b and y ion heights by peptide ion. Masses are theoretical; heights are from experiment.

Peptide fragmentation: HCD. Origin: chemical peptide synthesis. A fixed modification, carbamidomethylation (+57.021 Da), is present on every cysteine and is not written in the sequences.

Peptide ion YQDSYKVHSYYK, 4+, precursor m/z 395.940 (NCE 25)
147.113	38	y1
280.639	19	y4++
292.129	35	b2
310.176	58	y2
341.163	12	b8+++
349.169	41	y5++
363.191	3	y8+++
370.173	2	b9+++
392.201	78	y9+++
398.703	36	y6++
407.156	16	b3
430.544	94	y10+++
462.751	64	y7++
473.230	85	y11+++
473.239	85	y3
494.188	8	b4
511.241	8	b8++
544.282	48	y8++
554.757	11	b9++
560.271	100	y4
587.798	54	y9++
636.288	19	b10++
645.312	32	y10++
697.330	32	y5
796.399	17	y6

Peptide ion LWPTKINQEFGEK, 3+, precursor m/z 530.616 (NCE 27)
147.113	2	y1
300.171	16	b2
333.177	2	y3
480.245	3	y4
546.788	6	y9++
597.312	5	y10++
609.288	1	y5
645.838	100	y11++
657.846	1	b11++
737.346	1	y6
738.878	2	y12++
851.389	5	y7
964.473	5	y8
1092.568	2	y9
1193.616	1	y10

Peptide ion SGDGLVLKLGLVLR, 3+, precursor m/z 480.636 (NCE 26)
145.061	36	b2
175.119	4	y1
194.139	1	y3++
250.681	1	y4++
260.088	20	b3
288.203	6	y2
317.109	10	b4
335.734	2	y6++
385.724	1	b8++
387.271	14	y3
399.782	22	y7++
430.193	11	b5
456.324	34	y8++
500.355	11	y4
505.858	65	y9++
527.319	1	b11++
529.262	8	b6
557.377	50	y5
562.400	20	y10++
590.911	70	y11++
642.346	4	b7
648.424	100	y12++
670.461	48	y6
676.935	75	y13++
770.441	4	b8
798.556	19	y7
883.525	1	b9
911.640	13	y8
940.546	3	b10
1010.708	3	y9
1053.630	1	b11

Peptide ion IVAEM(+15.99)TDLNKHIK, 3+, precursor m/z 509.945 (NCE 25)
147.113	1	y1
213.160	13	b2
260.197	1	y2
284.197	1	b3
376.742	1	y6++
397.256	1	y3
413.239	1	b4
434.256	1	y7++
484.780	1	y8++
525.351	1	y4
558.298	3	y9++
622.819	4	y10++
634.819	1	b11++
639.394	1	y5
658.337	100	y11++
661.323	1	b6
707.872	24	y12++
752.478	1	y6
867.505	1	y7
968.552	1	y8
1115.588	1	y9

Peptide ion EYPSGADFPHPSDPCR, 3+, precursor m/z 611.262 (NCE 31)
175.119	15	y1
293.113	14	b2
366.161	15	y6++
432.202	100	y3
434.690	15	y7++
483.217	14	y8++
556.751	22	y9++
614.264	12	y10++
634.261	4	y5
649.783	6	y11++
678.294	52	y12++
721.810	85	y13++
731.314	78	y6
770.336	78	y14++
868.373	4	y7
965.426	34	y8
1112.494	4	y9

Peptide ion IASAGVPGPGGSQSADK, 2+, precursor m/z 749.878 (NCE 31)
147.113	1	y1
185.128	3	b2
262.140	1	y2
272.160	3	b3
333.177	1	y3
343.198	1	b4
400.219	8	b5
420.209	1	y4
423.701	2	y9++
499.287	6	b6
500.738	14	y11++
548.267	1	y5
550.273	1	y12++
635.299	1	y6
692.321	1	y7
693.336	1	y16++
846.395	7	y9
903.417	5	y10
1000.469	100	y11
1099.538	2	y12
1156.559	4	y13
1227.596	1	y14
1314.628	1	y15

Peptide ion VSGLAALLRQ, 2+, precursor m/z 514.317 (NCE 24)
147.076	5	y1
187.108	43	b2
244.129	26	b3
303.178	23	y2
336.214	2	y6++
357.213	32	b4
392.756	2	y7++
416.262	40	y3
421.266	4	y8++
428.250	25	b5
441.282	23	b9++
464.782	6	y9++
499.287	14	b6
529.346	42	y4
600.383	77	y5
612.372	10	b7
671.420	100	y6
725.456	4	b8
784.504	7	y7
841.525	41	y8
881.557	5	b9
928.557	22	y9

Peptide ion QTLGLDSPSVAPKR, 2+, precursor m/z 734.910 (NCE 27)
175.119	23	y1
230.114	38	b2
343.198	11	b3
377.732	5	y7++
400.219	11	b4
400.267	49	y3
421.248	13	y8++
471.304	38	y4
478.762	9	y9++
513.303	9	b5
563.814	17	y11++
570.372	8	y5
620.356	40	y12++
628.330	16	b6
657.404	8	y6
670.880	18	y13++
715.362	7	b7
754.457	99	y7
841.489	97	y8
956.516	100	y9
998.515	5	b10
1069.600	34	y10
1126.621	83	y11
1239.706	36	y12